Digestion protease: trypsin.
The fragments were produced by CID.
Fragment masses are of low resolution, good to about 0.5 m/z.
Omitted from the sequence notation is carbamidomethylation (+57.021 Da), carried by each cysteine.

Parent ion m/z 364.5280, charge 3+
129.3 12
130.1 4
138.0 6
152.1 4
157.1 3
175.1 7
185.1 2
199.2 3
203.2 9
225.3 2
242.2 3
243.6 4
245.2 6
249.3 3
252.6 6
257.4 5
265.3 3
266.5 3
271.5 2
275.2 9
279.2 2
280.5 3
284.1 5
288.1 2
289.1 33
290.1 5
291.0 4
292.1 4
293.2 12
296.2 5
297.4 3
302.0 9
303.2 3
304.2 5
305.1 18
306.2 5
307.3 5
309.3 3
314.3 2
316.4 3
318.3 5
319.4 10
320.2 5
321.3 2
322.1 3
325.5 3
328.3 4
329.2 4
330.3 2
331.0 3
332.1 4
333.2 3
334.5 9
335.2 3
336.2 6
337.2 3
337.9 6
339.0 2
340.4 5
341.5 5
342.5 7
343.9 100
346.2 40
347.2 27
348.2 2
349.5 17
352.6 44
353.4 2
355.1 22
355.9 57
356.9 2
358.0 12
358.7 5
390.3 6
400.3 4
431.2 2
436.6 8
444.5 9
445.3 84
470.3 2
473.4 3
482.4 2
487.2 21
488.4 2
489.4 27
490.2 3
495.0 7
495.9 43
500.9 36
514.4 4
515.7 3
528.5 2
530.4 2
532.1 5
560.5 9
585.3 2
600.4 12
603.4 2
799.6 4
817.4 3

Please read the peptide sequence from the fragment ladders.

The 3+ precursor ion, m/z 364.5280, has neutral mass 1090.562 Da.

In the y series, reading runs from the C-terminus and begins at water plus a proton (19.018):
y2 275.2: +256.2 = tentatively K/Q + K/Q
y3 390.3: +115.1 = D
y4 489.4: +99.1 = V
y5 560.5: +71.1 = A
Step from the final y ion to the whole peptide (MH+): 531.1 = an unassigned stretch

The b-ion series, read from the N-terminus, with a start of 1.007 (one proton):
b2 203.2: +202.2 = a gap that fits A + M, or D + S, or T + T (order open)
b4 431.2: +228.0 = a gap that fits D + L/I, or E + V, or M + P, or N + N (order open)
b6 603.4: +172.2 = a gap that fits A + T, or D + G (order open)
b8 817.4: +214.0 = a gap that fits D + V, or L/I + T (order open)
Spacing between the final b ion and MH+ minus water: 256.2 = tentatively K/Q + K/Q

b 431.2 plus y 560.5 differs from the neutral mass plus two protons by 100.9 = T

Combined: [202.2 Da][228.0 Da]TAVD[256.2 Da]. These steps give only the mass of each gap.

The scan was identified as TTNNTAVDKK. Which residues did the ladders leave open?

The gap of 202.2 is TT, calculated 202.095.
The gap of 228.0 is NN, calculated 228.086.
The gap of 256.2 is KK, calculated 256.190.
Peptide mass: 1090.562 Da (calculated).

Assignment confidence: almost certain
What each peak is: y2 (275.2), y3 (390.3), y4 (489.4), y5 (560.5), y8 2+ (445.3), y9 2+ (495.9), b2 (203.2), b4 (431.2), b6 (603.4), b8 (817.4), y1-H2O (129.3), b6-H2O 2+ (293.2), a3 (289.1), y9-H2O 2+ or y9-NH3 2+ (487.2), y4 iso1 (490.2)